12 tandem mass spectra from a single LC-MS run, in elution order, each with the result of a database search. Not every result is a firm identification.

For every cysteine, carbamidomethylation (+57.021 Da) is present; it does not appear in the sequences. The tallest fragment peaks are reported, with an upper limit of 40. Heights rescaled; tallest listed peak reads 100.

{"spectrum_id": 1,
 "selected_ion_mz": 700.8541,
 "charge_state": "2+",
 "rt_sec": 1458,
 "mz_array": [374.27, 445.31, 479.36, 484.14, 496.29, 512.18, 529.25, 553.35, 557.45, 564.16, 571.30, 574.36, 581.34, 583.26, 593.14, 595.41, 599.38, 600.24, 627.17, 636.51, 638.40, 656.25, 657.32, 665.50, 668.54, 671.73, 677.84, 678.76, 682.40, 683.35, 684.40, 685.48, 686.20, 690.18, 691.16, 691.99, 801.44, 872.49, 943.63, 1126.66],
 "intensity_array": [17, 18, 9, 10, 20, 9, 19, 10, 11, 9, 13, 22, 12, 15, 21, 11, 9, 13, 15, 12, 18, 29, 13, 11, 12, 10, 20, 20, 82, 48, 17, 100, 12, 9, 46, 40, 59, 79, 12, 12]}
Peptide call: LN[Deamidated]DNAAVQEAVQK [probable, 90%]; or LNDN[Deamidated]AAVQEAVQK [outside chance, 10%]
Peak identities (best match): 872.49 y8; 801.44 y7; 574.36 y5; 529.25 b5; 445.31 y4; 374.27 y3; 583.26 b6-NH3; 600.24 b6; 943.63 y9; 1126.66 b11; 512.18 b5-NH3

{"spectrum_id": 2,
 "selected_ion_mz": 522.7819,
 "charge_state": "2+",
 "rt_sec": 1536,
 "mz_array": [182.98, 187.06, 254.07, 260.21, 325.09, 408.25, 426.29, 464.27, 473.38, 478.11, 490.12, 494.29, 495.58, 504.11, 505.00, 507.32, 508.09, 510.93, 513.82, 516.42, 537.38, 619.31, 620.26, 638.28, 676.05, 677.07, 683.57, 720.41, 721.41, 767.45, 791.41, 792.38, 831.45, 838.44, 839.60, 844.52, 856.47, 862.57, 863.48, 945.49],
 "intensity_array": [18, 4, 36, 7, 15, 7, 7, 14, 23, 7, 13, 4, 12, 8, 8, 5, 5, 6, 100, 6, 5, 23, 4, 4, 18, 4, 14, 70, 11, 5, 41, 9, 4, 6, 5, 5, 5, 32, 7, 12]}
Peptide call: [Delta:H(2)C(2)]-VGAATETELK [uncertain, 60%]; or anything else [uncertain, 40%]
Peak identities: 513.82 p-H2O(2+); 720.41 y6; 791.41 y7; 254.07 b3; 862.57 y8; 619.31 y5; 473.38 y4-NH3; 182.98 b2; 325.09 b4; 490.12 y4; 721.41 y6 isotope; 792.38 y7 isotope; 408.25 b5-H2O; 260.21 y2; 863.48 y8 isotope; 426.29 b5; 537.38 b6-H2O; 767.45 b8-H2O; 844.52 y8-H2O; 620.26 y5 isotope; 638.28 b7-H2O

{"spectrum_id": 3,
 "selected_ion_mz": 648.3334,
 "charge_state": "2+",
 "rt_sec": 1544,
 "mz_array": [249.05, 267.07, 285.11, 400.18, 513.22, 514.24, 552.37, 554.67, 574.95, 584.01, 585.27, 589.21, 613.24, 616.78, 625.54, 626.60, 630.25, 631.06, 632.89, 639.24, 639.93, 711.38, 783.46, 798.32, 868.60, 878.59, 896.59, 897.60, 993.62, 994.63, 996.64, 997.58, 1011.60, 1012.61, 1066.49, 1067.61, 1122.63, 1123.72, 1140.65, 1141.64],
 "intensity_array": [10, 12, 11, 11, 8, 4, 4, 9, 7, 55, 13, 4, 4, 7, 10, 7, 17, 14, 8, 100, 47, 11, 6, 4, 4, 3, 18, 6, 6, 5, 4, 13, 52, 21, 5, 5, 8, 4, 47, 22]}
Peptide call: EVRLSPTIDEH [secure, 99%]
Peak identities: 639.24 p-H2O(2+); 584.01 y10(2+); 1011.60 b9; 1140.65 b10; 1141.64 b10 isotope; 1012.61 b9 isotope; 896.59 b8; 585.27 b5; 267.07 y2-H2O; 285.11 y2; 711.38 y6; 400.18 y3; 1122.63 b10-H2O; 513.22 y4; 574.95 y10-H2O(2+); 993.62 b9-H2O; 783.46 b7; 897.60 b8 isotope; 868.60 a8; 798.32 y7; 514.24 y4 isotope; 878.59 b8-H2O

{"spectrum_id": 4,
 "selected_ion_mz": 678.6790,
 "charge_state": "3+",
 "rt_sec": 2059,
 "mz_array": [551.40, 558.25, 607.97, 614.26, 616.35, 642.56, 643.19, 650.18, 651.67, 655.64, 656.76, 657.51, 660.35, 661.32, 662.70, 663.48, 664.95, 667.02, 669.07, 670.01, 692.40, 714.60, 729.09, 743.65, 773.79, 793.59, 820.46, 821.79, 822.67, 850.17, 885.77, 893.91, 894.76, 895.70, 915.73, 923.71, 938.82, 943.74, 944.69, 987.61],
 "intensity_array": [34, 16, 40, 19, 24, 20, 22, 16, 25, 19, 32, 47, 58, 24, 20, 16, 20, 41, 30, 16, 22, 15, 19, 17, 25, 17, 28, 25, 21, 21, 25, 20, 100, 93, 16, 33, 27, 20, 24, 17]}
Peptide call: M[Oxidation]VDGIRSLVNLQNNSQ[Deamidated]TK [uncertain, 40%]; or M[Oxidation]VDGIRSLVNLQNN[Deamidated]SQTK [outside chance, 30%]; or M[Oxidation]VDGIRSLVNLQN[Deamidated]NSQTK [outside chance, 25%]
Peak identities (best match): 894.76 y16(2+); 607.97 b11(2+); 551.40 b10(2+); 820.46 y7; 692.40 y6; 893.91 b16(2+); 729.09 b13(2+); 987.61 b9

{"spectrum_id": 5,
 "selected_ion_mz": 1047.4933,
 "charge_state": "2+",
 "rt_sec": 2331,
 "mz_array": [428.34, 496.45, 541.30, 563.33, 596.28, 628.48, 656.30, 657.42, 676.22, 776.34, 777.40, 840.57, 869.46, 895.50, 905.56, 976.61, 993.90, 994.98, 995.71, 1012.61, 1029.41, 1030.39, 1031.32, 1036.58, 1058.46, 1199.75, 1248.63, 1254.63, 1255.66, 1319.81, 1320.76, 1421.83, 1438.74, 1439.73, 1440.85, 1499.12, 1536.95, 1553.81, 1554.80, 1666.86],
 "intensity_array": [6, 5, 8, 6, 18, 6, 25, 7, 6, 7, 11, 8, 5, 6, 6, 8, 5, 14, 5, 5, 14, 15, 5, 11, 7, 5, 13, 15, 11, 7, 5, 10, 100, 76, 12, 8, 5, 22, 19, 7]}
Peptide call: GGELALDPSPVYNNAN[Deamidated]GNYK [favoured, 65%]; or GGELALDPSPVYNNANGN[Deamidated]YK [outside chance, 15%]; or anything else [outside chance, 20%]
Peak identities (best match): 1438.74 y13; 1439.73 y13 isotope; 656.30 b7; 1553.81 y14; 1554.80 y14 isotope; 596.28 y5; 1254.63 y11; 777.40 y14(2+); 1036.58 b11; 1255.66 y11 isotope; 541.30 b6; 840.57 b9; 657.42 b7 isotope; 1058.46 y9; 1666.86 y15; 428.34 b5; 895.50 y8; 869.46 y16(2+); 1199.75 b12

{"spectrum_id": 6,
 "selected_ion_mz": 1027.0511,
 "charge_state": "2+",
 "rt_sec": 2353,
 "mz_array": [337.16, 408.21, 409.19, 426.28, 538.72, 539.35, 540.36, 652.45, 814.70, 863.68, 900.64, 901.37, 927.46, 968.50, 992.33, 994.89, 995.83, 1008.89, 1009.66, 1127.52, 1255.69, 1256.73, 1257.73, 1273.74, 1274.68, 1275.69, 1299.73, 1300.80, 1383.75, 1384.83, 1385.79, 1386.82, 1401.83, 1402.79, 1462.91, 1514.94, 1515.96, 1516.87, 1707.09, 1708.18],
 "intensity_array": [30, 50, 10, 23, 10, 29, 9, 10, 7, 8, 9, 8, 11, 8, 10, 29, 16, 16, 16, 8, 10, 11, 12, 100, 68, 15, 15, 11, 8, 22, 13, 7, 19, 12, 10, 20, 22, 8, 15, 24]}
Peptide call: [Delta:H(2)C(2)]-AGVTAIIQPGGSIRDEDSIK [uncertain, 40%]; or anything else [uncertain, 60%]
Peak identities: 1273.74 y12; 1274.68 y12 isotope; 408.21 b5-H2O; 337.16 b4-H2O; 539.35 b6; 426.28 b5; 1515.96 y14 isotope; 1384.83 y13-NH3; 1514.94 y14; 1401.83 y13; 1707.09 b17; 1385.79 y13-NH3 isotope; 1402.79 y13 isotope; 1256.73 y12-NH3; 652.45 b7; 409.19 b5-H2O isotope; 1462.91 b15; 1255.69 y12-H2O; 900.64 y17(2+); 540.36 b6 isotope; 1383.75 y13-H2O; 814.70 y15(2+)

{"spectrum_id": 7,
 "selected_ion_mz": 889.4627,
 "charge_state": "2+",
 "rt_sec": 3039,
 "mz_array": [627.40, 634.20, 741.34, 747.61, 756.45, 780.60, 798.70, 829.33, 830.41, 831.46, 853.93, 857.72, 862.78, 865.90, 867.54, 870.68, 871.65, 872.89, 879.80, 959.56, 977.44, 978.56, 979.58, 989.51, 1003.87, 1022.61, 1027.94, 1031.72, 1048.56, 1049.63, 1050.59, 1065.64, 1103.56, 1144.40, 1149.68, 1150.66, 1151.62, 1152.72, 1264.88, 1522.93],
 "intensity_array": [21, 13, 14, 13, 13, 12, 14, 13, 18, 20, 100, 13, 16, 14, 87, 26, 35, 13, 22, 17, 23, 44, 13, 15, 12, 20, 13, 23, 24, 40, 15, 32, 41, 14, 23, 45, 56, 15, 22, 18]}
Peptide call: [Delta:H(2)C(2)]-TKEEIEQFLTDSLAK [favoured, 80%]; or anything else [outside chance, 20%]
Peak identities: 867.54 b7-NH3; 1151.62 y10; 1031.72 b8; 1264.88 y11; 627.40 b5; 1022.61 y9; 1522.93 y13; 1152.72 y10 isotope; 634.20 y6; 756.45 b6; 747.61 y7

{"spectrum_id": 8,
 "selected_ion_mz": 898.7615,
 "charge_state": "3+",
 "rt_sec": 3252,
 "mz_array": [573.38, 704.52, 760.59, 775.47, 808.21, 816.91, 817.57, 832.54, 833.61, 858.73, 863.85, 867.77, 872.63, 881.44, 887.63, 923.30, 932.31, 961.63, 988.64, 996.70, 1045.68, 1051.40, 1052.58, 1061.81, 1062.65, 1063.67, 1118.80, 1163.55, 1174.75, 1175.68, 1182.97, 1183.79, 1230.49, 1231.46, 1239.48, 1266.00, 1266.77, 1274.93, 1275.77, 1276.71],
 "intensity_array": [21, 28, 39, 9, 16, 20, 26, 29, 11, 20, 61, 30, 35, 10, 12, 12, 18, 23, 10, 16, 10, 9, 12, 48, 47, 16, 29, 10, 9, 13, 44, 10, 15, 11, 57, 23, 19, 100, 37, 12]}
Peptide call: RNDEPYTTDAINEITEQMNQLAK [secure, 99%]
Peak identities: 1274.93 b22(2+); 1239.48 b21(2+); 1061.81 b18(2+); 1062.65 y9; 1182.97 b20(2+); 760.59 b13(2+); 867.77 b15(2+); 832.54 y7; 1118.80 b19(2+); 704.52 y6; 961.63 y8; 573.38 y5; 816.91 b14(2+); 932.31 b16(2+); 808.21 b14-H2O(2+); 1063.67 y9 isotope; 1175.68 y10; 1052.58 b18-H2O(2+); 833.61 y7 isotope; 1163.55 b10; 775.47 b6

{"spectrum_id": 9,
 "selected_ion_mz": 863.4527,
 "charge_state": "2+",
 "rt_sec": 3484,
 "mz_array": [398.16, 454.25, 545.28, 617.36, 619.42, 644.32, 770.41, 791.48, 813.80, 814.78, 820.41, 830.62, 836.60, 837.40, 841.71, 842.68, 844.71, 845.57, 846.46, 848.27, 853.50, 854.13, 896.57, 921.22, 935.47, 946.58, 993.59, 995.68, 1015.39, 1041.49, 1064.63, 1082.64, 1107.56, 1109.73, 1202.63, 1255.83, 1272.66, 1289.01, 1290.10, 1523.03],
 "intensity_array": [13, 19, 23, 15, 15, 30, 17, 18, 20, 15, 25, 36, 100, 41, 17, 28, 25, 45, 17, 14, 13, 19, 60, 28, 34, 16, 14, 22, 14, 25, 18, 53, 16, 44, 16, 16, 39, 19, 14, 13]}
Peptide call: [Delta:H(2)C(2)]-LSNLYNVSTDYLLGK [outside chance, 35%]; or anything else [favoured, 65%]
Peak identities: 896.57 y8; 1109.73 y10; 1272.66 y11; 830.62 b7; 995.68 y9; 454.25 b4; 791.48 y7-H2O; 617.36 b5; 1523.03 b13

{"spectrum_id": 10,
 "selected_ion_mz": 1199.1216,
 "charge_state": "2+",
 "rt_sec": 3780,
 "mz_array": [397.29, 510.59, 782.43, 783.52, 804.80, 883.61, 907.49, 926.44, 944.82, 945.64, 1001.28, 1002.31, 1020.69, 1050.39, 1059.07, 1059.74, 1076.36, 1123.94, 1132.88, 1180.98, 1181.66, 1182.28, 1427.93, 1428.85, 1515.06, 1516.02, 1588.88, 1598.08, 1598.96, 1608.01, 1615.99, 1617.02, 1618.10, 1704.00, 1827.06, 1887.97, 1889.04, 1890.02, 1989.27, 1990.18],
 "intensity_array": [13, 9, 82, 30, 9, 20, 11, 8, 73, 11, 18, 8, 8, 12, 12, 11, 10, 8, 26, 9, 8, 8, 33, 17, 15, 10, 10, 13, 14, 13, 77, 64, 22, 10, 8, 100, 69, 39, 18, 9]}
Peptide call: VLAIIPSN[Deamidated]GERYLSTPLYQFD [uncertain, 40%]; or anything else [uncertain, 60%]
Peak identities: 1887.97 y16; 782.43 y6; 1615.99 b15; 944.82 y16(2+); 1889.04 y16 isotope; 1617.02 b15 isotope; 1427.93 b13; 783.52 y6 isotope; 1132.88 b20(2+); 883.61 y7; 1001.28 y17(2+); 1989.27 b18; 1428.85 b13 isotope; 1515.06 b14; 1598.96 b15-NH3; 1598.08 b15-H2O; 397.29 b4; 1516.02 b14 isotope; 1588.88 y13; 1704.00 y14; 1990.18 b18 isotope; 510.59 b5

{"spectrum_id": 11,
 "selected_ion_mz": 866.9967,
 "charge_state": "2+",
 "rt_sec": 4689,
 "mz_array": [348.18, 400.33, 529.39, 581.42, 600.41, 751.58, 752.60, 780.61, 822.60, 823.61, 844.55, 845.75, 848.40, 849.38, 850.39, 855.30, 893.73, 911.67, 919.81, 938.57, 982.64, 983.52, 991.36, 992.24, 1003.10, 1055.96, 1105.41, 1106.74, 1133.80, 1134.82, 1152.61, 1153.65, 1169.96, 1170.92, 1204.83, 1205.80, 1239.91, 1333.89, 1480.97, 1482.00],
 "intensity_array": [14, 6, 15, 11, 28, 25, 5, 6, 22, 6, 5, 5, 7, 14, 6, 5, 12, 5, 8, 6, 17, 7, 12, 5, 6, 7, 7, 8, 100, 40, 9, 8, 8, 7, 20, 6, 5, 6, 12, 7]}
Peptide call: [Delta:H(2)C(2)]-LLFEAPTIAGISAYLK [probable, 90%]
Peak identities: 1133.80 y11; 1134.82 y11 isotope; 600.41 b5; 751.58 y7; 822.60 y8; 1204.83 y12; 982.64 b9; 529.39 b4; 893.73 b8-H2O; 1480.97 y14; 581.42 y5; 983.52 b9 isotope; 1482.00 y14 isotope; 1205.80 y12 isotope; 823.61 y8 isotope; 1333.89 y13; 780.61 b7-H2O; 400.33 b3; 911.67 b8; 752.60 y7 isotope; 1239.91 b12

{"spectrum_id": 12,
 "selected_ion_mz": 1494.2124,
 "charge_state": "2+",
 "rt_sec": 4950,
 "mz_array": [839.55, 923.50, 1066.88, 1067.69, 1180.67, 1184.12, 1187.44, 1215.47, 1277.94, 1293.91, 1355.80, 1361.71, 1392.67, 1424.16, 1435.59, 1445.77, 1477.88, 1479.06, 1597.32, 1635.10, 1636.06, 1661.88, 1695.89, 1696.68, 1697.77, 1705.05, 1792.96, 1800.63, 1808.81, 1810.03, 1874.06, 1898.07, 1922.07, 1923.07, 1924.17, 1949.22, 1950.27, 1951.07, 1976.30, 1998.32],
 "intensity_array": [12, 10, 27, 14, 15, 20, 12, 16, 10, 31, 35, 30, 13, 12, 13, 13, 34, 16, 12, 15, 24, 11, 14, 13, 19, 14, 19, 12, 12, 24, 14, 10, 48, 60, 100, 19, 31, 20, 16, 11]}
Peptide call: [Delta:H(2)C(2)]-FNFSDDSAETNVNEVLITVYDALQEK [uncertain, 40%]; or anything else [uncertain, 60%]
Peak identities: 1923.07 b17 isotope; 1922.07 b17; 1949.22 y17; 1635.10 y14; 1695.89 b15; 839.55 b7

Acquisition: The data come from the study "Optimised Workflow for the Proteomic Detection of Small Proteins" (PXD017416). This sample is of Bacillus subtilis subsp. subtilis str. 168 origin. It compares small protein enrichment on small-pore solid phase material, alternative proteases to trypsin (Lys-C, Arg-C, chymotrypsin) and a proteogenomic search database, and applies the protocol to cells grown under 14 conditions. Conditions of this sample: strain: 168 trp+; material: cells (intracellular proteins); extract: Lys-C digest; method: LTQ Orbitrap Elite, CID. The digest was prepared with trypsin. Fragmentation | CID. The fragment scans are low resolution (about ±0.5 m/z).